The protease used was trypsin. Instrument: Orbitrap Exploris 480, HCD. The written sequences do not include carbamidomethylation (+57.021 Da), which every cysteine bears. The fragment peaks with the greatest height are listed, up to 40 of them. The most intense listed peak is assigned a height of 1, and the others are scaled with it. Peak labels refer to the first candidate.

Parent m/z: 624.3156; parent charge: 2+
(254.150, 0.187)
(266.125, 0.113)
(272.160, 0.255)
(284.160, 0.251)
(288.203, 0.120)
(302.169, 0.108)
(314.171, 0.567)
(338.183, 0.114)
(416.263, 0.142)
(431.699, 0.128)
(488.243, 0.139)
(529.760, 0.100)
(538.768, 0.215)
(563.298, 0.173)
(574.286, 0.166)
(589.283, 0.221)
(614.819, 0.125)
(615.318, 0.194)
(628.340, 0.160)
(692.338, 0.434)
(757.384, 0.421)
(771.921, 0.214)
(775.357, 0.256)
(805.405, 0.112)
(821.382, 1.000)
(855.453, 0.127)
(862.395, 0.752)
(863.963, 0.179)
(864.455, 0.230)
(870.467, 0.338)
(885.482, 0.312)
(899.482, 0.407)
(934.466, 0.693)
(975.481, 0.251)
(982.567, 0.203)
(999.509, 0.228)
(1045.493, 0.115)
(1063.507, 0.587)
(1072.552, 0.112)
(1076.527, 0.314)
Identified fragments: 821.382 = y6; 934.466 = y7; 1063.507 = y8; 314.171 = b3; 692.338 = y5; 757.384 = y6-CH4SO; 870.467 = y7-CH4SO; 999.509 = y8-CH4SO; 615.318 = precursor-H2O^2+; 563.298 = y4; 628.340 = y5-CH4SO; 416.263 = y3; 288.203 = y2; 1045.493 = y8-H2O
Proposed sequence: ALEIEEM[Oxidation]QLR
Confidence: confident, 99%
Modified residues: oxidation on M7
Elemental formula: C52H90N14O19S
Theoretical neutral mass: 1246.6227 Da
Mass error: -4.9 ppm
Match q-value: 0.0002
Order not fixed by the main ion series: A1-L2, L9-R10
Likely co-fragmented peptide: VATLSWNHYR, charge 2, m/z 623.82; its peaks: 272.160 = b3; 338.183 = y2; 589.283 = y4; 862.395 = y6; 975.481 = y7; 1076.527 = y8